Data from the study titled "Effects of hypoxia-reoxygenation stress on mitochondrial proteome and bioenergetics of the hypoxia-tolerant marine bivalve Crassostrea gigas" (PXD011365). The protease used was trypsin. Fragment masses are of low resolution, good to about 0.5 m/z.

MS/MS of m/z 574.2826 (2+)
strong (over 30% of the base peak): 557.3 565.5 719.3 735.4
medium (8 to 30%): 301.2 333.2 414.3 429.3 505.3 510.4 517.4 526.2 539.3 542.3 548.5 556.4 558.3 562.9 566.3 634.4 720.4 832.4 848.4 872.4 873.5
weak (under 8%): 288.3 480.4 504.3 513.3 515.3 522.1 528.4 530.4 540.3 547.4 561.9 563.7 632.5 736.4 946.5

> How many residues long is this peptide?
10 residues.

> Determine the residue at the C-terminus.
Lysine [K].

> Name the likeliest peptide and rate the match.
NSNISQEDLK (0.99)

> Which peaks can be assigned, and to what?
a3 288.3, b4 429.3, y4 504.3, y9 2+ 517.4, parent-H2O 2+ 565.5, y5 632.5, y6 719.3, y6 isotope 720.4, y7 832.4, y8 946.5